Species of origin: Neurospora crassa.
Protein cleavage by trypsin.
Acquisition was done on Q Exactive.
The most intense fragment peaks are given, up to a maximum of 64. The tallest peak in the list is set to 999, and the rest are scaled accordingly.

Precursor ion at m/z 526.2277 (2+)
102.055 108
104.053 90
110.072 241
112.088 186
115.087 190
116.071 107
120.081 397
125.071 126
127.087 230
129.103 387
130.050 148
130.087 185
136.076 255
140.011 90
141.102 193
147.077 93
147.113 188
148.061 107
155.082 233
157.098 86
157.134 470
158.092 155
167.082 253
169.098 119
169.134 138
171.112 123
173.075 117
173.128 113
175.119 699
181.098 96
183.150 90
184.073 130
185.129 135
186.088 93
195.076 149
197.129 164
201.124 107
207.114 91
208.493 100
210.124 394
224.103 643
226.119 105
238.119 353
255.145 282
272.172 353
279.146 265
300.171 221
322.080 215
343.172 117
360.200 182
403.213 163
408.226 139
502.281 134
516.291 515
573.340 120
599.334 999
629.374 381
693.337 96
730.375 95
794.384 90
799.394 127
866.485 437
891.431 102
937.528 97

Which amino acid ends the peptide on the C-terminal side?
Arginine (R)

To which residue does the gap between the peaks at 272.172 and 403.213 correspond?
Taking the difference yields 131.041, in agreement with methionine (M), residue mass 131.040.

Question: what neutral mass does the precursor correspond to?
1050.441 Da = 2 × (m/z − 1.00728).

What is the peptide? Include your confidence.
GPS[Phospho]MPVMPR (almost certain, 99%)

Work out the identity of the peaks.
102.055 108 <none>
104.053 90 <imm M>
110.072 241 <none>
112.088 186 <imm R-NH3>
115.087 190 <none>
116.071 107 <none>
120.081 397 <none>
125.071 126 <none>
127.087 230 <a_2>
129.103 387 <none>
130.050 148 <none>
130.087 185 <none>
136.076 255 <none>
140.011 90 <none>
141.102 193 <none>
147.077 93 <none>
147.113 188 <none>
148.061 107 <none>
155.082 233 <b_2>
157.098 86 <none>
157.134 470 <none>
158.092 155 <y_1-NH3>
167.082 253 <none>
169.098 119 <none>
169.134 138 <none>
171.112 123 <none>
173.075 117 <none>
173.128 113 <none>
175.119 699 <y_1>
181.098 96 <none>
183.150 90 <none>
184.073 130 <none>
185.129 135 <none>
186.088 93 <none>
195.076 149 <none>
197.129 164 <none>
201.124 107 <none>
207.114 91 <none>
208.493 100 <none>
210.124 394 <none>
224.103 643 <b_3-H3PO4>
226.119 105 <none>
238.119 353 <none>
255.145 282 <y_2-NH3>
272.172 353 <y_2>
279.146 265 <none>
300.171 221 <y_5 2+>
322.080 215 <b_3>
343.172 117 <none>
360.200 182 <none>
403.213 163 <y_3>
408.226 139 <none>
502.281 134 <y_4>
516.291 515 <none>
573.340 120 <none>
599.334 999 <y_5>
629.374 381 <none>
693.337 96 <none>
730.375 95 <y_6>
794.384 90 <none>
799.394 127 <y_7-H3PO4>
866.485 437 <none>
891.431 102 <none>
937.528 97 <none>

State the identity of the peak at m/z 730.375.
m/z: 730.375 | Ion: y_6 | Description: the last 6 residues (MPVMPR), charge 1+

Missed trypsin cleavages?
No missed sites.